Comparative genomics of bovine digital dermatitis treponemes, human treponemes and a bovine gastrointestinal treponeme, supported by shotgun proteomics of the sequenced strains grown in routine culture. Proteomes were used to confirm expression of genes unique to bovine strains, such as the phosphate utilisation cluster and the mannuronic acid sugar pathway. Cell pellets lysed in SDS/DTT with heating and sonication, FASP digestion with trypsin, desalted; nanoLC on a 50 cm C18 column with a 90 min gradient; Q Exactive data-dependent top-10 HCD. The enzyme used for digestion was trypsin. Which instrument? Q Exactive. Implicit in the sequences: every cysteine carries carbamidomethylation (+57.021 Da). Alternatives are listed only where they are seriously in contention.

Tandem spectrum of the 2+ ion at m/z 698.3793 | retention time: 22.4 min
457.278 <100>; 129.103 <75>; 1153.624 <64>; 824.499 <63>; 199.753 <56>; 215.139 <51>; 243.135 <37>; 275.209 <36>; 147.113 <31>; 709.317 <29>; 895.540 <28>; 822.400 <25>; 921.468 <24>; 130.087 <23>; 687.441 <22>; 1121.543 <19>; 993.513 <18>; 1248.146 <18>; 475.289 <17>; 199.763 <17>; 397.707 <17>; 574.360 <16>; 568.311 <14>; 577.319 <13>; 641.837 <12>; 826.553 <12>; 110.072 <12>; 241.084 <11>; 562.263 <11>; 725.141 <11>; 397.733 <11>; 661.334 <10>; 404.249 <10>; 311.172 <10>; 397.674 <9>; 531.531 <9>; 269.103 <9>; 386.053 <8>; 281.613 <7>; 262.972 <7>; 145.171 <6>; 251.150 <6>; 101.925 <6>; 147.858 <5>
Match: IEEEAHLVAEKK
Certainty: very high
PTMs: none; Calculated mass: 1394.7405 Da; Error: +2.5 ppm; Share of listed intensity explained: 73%; Backbone bonds with an ion: 10 of 11; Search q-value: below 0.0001; Observed mass: 1394.744 Da; Residues the ladder does not order: none
Annotation:
457.278 <100> = y4-H2O; 129.103 <75> = y1-H2O; 1153.624 <64> = y10; 824.499 <63> = y7; 199.753 <56> = none; 215.139 <51> = a2; 243.135 <37> = b2; 275.209 <36> = y2; 147.113 <31> = y1; 709.317 <29> = b6; 895.540 <28> = y8; 822.400 <25> = b7; 921.468 <24> = b8; 130.087 <23> = y1-NH3; 687.441 <22> = y6; 1121.543 <19> = b10; 993.513 <18> = none; 1248.146 <18> = none; 475.289 <17> = y4; 199.763 <17> = none; 397.707 <17> = none; 574.360 <16> = y5; 568.311 <14> = y10-H2O++; 577.319 <13> = y10++; 641.837 <12> = y11++; 826.553 <12> = none; 110.072 <12> = immonium H; 241.084 <11> = none; 562.263 <11> = none; 725.141 <11> = none; 397.733 <11> = none; 661.334 <10> = none; 404.249 <10> = y3; 311.172 <10> = none; 397.674 <9> = none; 531.531 <9> = none; 269.103 <9> = none; 386.053 <8> = none; 281.613 <7> = none; 262.972 <7> = none; 145.171 <6> = none; 251.150 <6> = internal HL; 101.925 <6> = none; 147.858 <5> = none